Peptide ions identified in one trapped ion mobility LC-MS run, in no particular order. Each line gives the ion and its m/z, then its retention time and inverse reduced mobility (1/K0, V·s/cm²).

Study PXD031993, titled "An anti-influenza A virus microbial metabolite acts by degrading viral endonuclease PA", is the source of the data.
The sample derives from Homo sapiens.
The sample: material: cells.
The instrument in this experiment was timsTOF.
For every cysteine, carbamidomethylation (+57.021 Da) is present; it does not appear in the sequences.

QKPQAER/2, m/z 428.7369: 1.5 min, 1/K0 0.780
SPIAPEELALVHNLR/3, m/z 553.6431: 58.7 min, 1/K0 0.870
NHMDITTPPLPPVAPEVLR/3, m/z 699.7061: 69.9 min, 1/K0 0.882
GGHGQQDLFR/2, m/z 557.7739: 14.7 min, 1/K0 0.893
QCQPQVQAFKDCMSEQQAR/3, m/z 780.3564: 31.4 min, 1/K0 0.942
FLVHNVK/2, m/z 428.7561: 14.8 min, 1/K0 0.816
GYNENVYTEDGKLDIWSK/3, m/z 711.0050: 51.7 min, 1/K0 0.933
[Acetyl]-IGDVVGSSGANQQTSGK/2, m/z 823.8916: 27.0 min, 1/K0 1.093
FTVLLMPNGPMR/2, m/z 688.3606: 71.0 min, 1/K0 0.958
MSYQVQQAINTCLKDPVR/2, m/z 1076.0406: 49.3 min, 1/K0 1.263
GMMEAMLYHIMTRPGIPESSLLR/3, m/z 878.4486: 82.0 min, 1/K0 1.069
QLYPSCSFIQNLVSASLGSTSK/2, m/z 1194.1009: 87.5 min, 1/K0 1.298
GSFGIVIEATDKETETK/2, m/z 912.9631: 45.5 min, 1/K0 1.207
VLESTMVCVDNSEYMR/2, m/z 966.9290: 49.7 min, 1/K0 1.164
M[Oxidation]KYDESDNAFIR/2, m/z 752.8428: 24.9 min, 1/K0 1.014
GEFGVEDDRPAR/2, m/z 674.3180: 17.6 min, 1/K0 0.965
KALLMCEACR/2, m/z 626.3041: 19.8 min, 1/K0 0.968
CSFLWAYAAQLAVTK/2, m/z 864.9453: 83.8 min, 1/K0 1.109
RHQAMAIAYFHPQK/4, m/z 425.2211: 23.3 min, 1/K0 0.775
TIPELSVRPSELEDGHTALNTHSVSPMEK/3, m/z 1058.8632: 49.5 min, 1/K0 1.130
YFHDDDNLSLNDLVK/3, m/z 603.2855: 56.7 min, 1/K0 0.855
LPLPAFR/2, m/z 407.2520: 52.0 min, 1/K0 0.780
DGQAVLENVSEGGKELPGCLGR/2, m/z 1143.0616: 64.4 min, 1/K0 1.279
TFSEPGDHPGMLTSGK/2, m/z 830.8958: 26.9 min, 1/K0 1.074
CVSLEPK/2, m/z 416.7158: 16.2 min, 1/K0 0.797